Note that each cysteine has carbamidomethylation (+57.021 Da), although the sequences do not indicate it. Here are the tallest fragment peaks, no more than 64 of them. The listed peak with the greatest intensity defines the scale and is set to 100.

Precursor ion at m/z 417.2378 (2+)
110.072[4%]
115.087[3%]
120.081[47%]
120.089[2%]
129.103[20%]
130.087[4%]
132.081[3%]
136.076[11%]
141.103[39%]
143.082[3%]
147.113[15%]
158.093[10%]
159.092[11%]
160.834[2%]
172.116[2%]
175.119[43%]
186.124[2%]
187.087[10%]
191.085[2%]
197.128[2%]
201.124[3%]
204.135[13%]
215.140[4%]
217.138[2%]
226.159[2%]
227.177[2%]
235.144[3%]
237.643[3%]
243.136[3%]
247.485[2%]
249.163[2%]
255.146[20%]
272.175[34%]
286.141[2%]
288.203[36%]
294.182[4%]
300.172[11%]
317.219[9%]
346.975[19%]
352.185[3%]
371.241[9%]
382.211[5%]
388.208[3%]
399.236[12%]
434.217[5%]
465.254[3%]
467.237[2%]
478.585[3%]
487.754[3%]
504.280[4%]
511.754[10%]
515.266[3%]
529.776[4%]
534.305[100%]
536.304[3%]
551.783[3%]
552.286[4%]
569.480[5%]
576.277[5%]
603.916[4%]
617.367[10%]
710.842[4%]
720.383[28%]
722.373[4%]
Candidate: LWYVPR - 0.98
Modified residues: none | Theoretical neutral mass: 832.4596 Da | Mass error: +1.8 ppm | Explained intensity: 44% | Cleavages seen: 5 of 5 | Source protein: Leucine-rich repeat-containing protein 28 (LRRC28, Q86X40) | Location: 169-174 | Species: Homo sapiens | Neutral mass: 832.461 Da | Order not fixed by the main ion series: none
Fragment ions: [(136.076, "Y immonium"), (158.093, "y1-NH3"), (159.092, "W immonium"), (175.119, "y1"), (197.128, "internal VP"), (255.146, "y2-NH3"), (272.175, "y2"), (300.172, "b2"), (352.185, "y5-NH3^2"), (371.241, "y3"), (534.305, "y4"), (720.383, "y5")]

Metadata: The sample was prepared from Homo sapiens. The protease used was trypsin. These are HCD spectra.